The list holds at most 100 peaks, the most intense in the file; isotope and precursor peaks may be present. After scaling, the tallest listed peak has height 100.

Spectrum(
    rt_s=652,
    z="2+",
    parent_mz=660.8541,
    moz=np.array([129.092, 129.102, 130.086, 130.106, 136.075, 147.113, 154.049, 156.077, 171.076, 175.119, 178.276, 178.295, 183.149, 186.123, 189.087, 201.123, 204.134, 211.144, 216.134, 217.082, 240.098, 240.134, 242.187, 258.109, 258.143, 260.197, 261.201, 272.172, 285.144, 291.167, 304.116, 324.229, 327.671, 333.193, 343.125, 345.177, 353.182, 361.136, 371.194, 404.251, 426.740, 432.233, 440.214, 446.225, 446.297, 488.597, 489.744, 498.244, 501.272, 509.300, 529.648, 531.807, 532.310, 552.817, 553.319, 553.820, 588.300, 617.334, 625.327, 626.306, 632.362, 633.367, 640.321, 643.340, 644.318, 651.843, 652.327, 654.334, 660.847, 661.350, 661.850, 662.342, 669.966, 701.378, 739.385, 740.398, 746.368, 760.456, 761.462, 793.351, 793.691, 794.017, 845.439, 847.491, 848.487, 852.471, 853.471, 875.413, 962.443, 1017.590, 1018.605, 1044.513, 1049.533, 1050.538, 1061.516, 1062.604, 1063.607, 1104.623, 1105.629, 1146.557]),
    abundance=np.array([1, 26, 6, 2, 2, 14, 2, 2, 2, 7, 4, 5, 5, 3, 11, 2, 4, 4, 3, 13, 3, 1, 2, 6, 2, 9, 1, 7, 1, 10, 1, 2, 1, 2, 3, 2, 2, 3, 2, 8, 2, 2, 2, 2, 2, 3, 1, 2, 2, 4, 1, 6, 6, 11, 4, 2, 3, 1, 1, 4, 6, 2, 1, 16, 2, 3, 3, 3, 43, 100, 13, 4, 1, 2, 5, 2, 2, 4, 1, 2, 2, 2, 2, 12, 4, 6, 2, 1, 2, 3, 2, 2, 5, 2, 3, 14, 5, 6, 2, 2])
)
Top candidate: SESGLSKGESVLK
Posterior probability: 99%
Alternative assignments: none in contention
Modified residues: none
Calculated monoisotopic mass: 1319.6933 Da
Intensity explained: 32%
Bond coverage: 12 of 12
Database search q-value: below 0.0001
Taxon: Mus musculus
Observed mass: 1319.694 Da
Order taken from the database: none
Marked peaks: [(129.102, "y1-H2O"), (130.086, "y1-NH3"), (130.106, "y1-H2O 13C"), (147.113, "y1"), (189.087, "a2"), (217.082, "b2"), (240.134, "int SGL-H2O"), (242.187, "y2-H2O"), (258.143, "int SGL"), (260.197, "y2"), (261.201, "y2 13C"), (304.116, "b3"), (343.125, "b4-H2O"), (345.177, "b7 2+"), (361.136, "b4"), (446.297, "y4"), (509.300, "y10 2+"), (552.817, "y11 2+"), (553.319, "y11 2+ 13C"), (553.820, "y11 2+ 13C2"), (617.334, "y12 2+"), (632.362, "y6"), (633.367, "y6 13C"), (651.843, "p-H2O 2+"), (746.368, "b8"), (760.456, "y7"), (761.462, "y7 13C"), (847.491, "y8"), (848.487, "y8 13C"), (875.413, "b9"), (962.443, "b10"), (1017.590, "y10"), (1061.516, "b11"), (1104.623, "y11"), (1105.629, "y11 13C")]

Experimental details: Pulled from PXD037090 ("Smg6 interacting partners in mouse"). Sample: Mus musculus. Recorded for this sample: material: chromatoid body from testis; genotype: control (Smg6 floxed, Ngn3-Cre negative); extract: DDX4 immunoprecipitation (chromatoid body isolation). Peptides were generated by digestion with trypsin. Mass spectrometer: LTQ Orbitrap Elite. Fragmentation method: HCD.